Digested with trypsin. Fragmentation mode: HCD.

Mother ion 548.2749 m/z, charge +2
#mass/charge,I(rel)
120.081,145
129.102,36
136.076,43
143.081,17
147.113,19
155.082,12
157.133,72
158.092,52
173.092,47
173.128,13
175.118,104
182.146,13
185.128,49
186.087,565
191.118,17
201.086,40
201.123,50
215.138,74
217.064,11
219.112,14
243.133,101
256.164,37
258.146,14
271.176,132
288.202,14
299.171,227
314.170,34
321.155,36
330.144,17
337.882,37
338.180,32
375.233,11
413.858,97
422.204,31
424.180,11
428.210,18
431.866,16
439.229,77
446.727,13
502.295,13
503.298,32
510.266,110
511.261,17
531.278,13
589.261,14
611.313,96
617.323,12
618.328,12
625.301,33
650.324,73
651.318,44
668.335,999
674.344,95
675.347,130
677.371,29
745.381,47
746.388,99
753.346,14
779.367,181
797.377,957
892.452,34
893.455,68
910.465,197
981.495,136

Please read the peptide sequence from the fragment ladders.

The precursor at m/z 548.2749, charge 2+, has a neutral mass of 1094.535 Da.

Stepping through the y ions from the C-terminus, beginning from water plus a proton (19.018):
y1 175.118: +156.100 = R
y2 338.180: +163.062 = Y
y3 439.229: +101.049 = T
y4 510.266: +71.037 = A
y5 611.313: +101.047 = T
y6 668.335: +57.022 = G
y7 797.377: +129.042 = E
y8 910.465: +113.088 = L/I
y9 981.495: +71.030 = A
Whole peptide (MH+) minus the last y ion: 114.05 = possibly N, or G + G

b series (read from the N-terminus; start 1.007, a proton):
b2 186.087: +185.080 = perhaps A + N, or G + Q (order unknown)
b3 299.171: +113.084 = L/I
b4 428.210: +129.039 = E

Sequence with mass gaps: {114.05}ALEGTATYR. Each L may be isoleucine.

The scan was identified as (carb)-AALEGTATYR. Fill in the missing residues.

(carb)-A weighs 114.043, for the gap of 114.05.
Calculated mass 1094.536 Da; observed 1094.535 Da.

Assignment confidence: very strong
Peak identities:
y_1 175.118
y_2 338.180
y_3 439.229
y_4 510.266
y_5 611.313
y_6 668.335
y_7 797.377
y_8 910.465
y_9 981.495
b_2 186.087
b_3 299.171
b_4 428.210
y_2-NH3 321.155
y_3-NH3 422.204
y_6-H2O 650.324
y_7-H2O 779.367
y_8-H2O 892.452
y_8-H2O++ 446.727
a_2 158.092
a_3 271.176
int. TA-H2O 155.082
int. AL-CO 157.133
int. TA 173.092
int. AL 185.128
int. LE-CO 215.138
int. LE 243.133
int. ALE 314.170
immonium Y 136.076